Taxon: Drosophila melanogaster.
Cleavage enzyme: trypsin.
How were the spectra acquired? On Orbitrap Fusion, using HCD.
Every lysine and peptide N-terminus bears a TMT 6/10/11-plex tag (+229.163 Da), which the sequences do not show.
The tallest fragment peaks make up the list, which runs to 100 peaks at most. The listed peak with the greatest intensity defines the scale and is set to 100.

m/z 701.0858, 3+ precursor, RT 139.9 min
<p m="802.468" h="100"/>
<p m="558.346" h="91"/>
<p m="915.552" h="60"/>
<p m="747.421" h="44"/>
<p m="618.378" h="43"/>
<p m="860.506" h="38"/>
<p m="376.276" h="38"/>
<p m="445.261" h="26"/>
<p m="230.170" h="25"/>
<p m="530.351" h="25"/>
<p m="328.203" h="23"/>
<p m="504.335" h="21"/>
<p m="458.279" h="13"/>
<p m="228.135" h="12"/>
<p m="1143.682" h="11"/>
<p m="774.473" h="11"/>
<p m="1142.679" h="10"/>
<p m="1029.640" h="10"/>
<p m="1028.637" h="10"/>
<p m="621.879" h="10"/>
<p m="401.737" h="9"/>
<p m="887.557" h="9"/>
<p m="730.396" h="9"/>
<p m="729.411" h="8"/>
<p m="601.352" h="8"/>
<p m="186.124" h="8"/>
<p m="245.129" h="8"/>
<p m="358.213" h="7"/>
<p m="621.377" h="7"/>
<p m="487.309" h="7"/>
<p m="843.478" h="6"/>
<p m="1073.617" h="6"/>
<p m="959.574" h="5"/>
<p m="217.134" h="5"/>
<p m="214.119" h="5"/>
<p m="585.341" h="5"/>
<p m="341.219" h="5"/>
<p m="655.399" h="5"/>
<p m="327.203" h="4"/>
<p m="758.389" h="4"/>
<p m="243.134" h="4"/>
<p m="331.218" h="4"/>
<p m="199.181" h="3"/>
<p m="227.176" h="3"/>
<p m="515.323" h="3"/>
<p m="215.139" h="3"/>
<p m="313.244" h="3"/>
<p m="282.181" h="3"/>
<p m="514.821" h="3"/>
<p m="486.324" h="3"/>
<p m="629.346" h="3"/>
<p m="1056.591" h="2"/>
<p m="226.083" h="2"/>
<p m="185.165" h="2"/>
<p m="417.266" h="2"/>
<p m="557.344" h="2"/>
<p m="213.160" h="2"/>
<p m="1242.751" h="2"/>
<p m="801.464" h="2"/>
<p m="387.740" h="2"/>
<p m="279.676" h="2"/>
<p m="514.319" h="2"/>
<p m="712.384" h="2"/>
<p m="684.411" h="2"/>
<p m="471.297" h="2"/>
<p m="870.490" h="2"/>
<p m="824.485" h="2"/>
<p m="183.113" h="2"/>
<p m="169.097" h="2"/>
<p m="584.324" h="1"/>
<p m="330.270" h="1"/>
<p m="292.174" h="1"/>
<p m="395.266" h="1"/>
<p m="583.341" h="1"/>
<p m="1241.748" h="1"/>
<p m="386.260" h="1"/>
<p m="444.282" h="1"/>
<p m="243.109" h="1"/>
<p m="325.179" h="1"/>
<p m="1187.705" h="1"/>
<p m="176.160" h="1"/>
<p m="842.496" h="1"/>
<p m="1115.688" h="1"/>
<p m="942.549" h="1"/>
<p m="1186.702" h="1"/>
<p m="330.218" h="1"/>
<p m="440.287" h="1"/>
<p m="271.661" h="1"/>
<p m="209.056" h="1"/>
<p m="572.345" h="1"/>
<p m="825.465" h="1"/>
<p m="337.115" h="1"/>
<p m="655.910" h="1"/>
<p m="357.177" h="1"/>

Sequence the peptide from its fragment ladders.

With a charge of 3+, the precursor at m/z 701.0858 amounts to 2100.236 Da as a neutral molecule.

The y series goes from the C-terminus, and its starting value is water plus a proton (19.018):
y1 376.276: +357.258 = K(+229.16)
y2 504.335: +128.059 = Q
y3 618.378: +114.043 = N
y4 747.421: +129.043 = E
y5 860.506: +113.085 = L/I
y6 959.574: +99.068 = V
y7 1073.617: +114.043 = N
y8 1186.702: +113.085 = L/I
Difference between MH+ and the last y ion: 914.54 = residues left unassigned

b ions read from the N-terminal end; the starting point is a proton (1.007):
b1 331.218: +330.211 = T with the terminal +229.16
b2 445.261: +114.043 = N
b3 558.346: +113.085 = L/I
b4 655.399: +97.053 = P
b5 802.468: +147.069 = F
b6 915.552: +113.084 = L/I
b7 1028.637: +113.085 = L/I
b8 1142.679: +114.042 = N
b9 1241.748: +99.069 = V

Spectrum assigned to TNIPFLLNVLENQK (calc. 2100.235 Da). Caveat: nothing in these steps tells L from I.

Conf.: 99%
What each peak is:
int(VL-CO): 185.165
int(NV-CO): 186.124
int(LL-CO): 199.181
int(VL): 213.160
int(NV): 214.119
int(LE-CO): 215.139
int(PF-CO): 217.134
int(LL): 227.176
int(NI): 228.135
cleaved tag: 230.170
int(NQ): 243.109
int(LE): 243.134
int(PF): 245.129
int(LNV): 327.203
b1: 331.218
int(LLN): 341.219
int(LEN): 357.177
int(IPF): 358.213
y1: 376.276
a2: 417.266
int(LLNV): 440.287
b2: 445.261
int(IPFL): 471.297
y2-H2O: 486.324
y2-NH3: 487.309
y2: 504.335
a3: 530.351
b3: 558.346
y8-NH3(2+): 585.341
y3-NH3: 601.352
y3: 618.378
b4: 655.399
int(PFLLNV): 684.411
y4-H2O: 729.411
y4-NH3: 730.396
y4: 747.421
a5: 774.473
b5: 802.468
y5-H2O: 842.496
y5-NH3: 843.478
y5: 860.506
a6: 887.557
b6: 915.552
y6-NH3: 942.549
y6: 959.574
b7: 1028.637
b7 isotope: 1029.640
y7-NH3: 1056.591
y7: 1073.617
b8: 1142.679
b8 isotope: 1143.682
y8: 1186.702
y8 isotope: 1187.705
b9: 1241.748
b9 isotope: 1242.751